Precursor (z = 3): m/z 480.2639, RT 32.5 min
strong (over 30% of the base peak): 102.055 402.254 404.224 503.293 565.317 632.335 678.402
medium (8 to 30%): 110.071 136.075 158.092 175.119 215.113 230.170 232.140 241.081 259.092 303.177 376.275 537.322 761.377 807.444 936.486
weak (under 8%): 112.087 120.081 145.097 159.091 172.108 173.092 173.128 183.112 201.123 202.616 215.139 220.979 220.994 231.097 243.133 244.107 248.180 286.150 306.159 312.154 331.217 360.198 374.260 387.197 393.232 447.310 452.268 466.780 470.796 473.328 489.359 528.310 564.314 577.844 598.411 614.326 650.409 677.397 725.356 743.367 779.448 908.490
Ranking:
* (tmt)-TAYLEEVTAGR, probability 0.99
Molecular formula: C60[13C]4H104N15[15N]O21
Backbone bonds with an ion: 10 of 10
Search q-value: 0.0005
Neutral mass: 1437.770 Da
Matched peaks:
102.06	imm E
112.09	imm R-NH3
136.08	imm Y
145.10	internal TA-CO
158.09	y1-NH3
173.09	internal TA
173.13	internal VT-CO
175.12	y1
183.11	internal VT-H2O
201.12	internal VT
202.62	y4²⁺
215.11	y2-NH3
215.14	internal LE-CO
230.17	cleaved tag
231.10	internal EE-CO
232.14	y2
241.08	internal EE-H2O
243.13	internal LE
259.09	internal EE
286.15	y3-NH3
303.18	y3
331.22	b1
374.26	a2
387.20	y4-NH3
402.25	b2
404.22	y4
503.29	y5
537.32	a3
565.32	b3
614.33	y6-H2O
632.34	y6
650.41	a4
678.40	b4
743.37	y7-H2O
761.38	y7
779.45	a5
807.44	b5
908.49	a6
936.49	b6

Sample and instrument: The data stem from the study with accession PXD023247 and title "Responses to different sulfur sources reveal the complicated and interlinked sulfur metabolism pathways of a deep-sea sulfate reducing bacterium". The sample is from Oceanidesulfovibrio marinus. Recorded for this sample: run type: fraction series; strain: CS1; material: cells. The proteins underwent trypsin digestion. Instrument: Q Exactive Plus; fragmentation: HCD.